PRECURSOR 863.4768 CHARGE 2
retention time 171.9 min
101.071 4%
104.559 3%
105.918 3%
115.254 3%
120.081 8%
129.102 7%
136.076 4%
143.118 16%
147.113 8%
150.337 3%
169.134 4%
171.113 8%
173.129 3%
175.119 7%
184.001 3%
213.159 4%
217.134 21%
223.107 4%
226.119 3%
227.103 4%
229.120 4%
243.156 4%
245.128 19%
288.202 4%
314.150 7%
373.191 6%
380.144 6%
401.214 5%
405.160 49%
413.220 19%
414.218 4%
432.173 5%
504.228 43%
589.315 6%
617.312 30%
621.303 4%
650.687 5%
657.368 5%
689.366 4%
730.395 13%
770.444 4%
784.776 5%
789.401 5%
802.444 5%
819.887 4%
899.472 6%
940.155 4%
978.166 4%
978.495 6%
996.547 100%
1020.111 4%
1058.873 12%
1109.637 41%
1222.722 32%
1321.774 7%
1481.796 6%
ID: PFC[Carbamidomethyl]VILPEIQKPER [near certain, 99%]
Precursor error: +6.2 ppm; Matched intensity: 67%; Stretches of unproven order: P1-F2, P7-E8, Q10-K11, P12-E13
Interpreted peaks:
101.071 4% "imm Q"
104.559 3% "?"
105.918 3% "?"
115.254 3% "?"
120.081 8% "imm F"
129.102 7% "?"
136.076 4% "?"
143.118 16% "?"
147.113 8% "?"
150.337 3% "?"
169.134 4% "?"
171.113 8% "?"
173.129 3% "?"
175.119 7% "y(1)"
184.001 3% "?"
213.159 4% "int(VI)"
217.134 21% "a(2)"
223.107 4% "?"
226.119 3% "?"
227.103 4% "int(PE)"
229.120 4% "?"
243.156 4% "?"
245.128 19% "b(2)"
288.202 4% "?"
314.150 7% "?"
373.191 6% "int(C[Carbamidomethyl]VI)"
380.144 6% "?"
401.214 5% "y(3)"
405.160 49% "b(3)"
413.220 19% "?"
414.218 4% "?"
432.173 5% "?"
504.228 43% "b(4)"
589.315 6% "a(5)"
617.312 30% "b(5)"
621.303 4% "?"
650.687 5% "?"
657.368 5% "y(5)"
689.366 4% "?"
730.395 13% "b(6)"
770.444 4% "y(6)"
784.776 5% "?"
789.401 5% "?"
802.444 5% "?"
819.887 4% "?"
899.472 6% "?"
940.155 4% "?"
978.166 4% "?"
978.495 6% "?"
996.547 100% "y(8)"
1020.111 4% "?"
1058.873 12% "?"
1109.637 41% "y(9)"
1222.722 32% "y(10)"
1321.774 7% "y(11)"
1481.796 6% "?"

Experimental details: Taxon: Homo sapiens. Experimental condition: material: cell line; strain: OVCA433. The digest was prepared with trypsin. MS/MS fragmentation: HCD.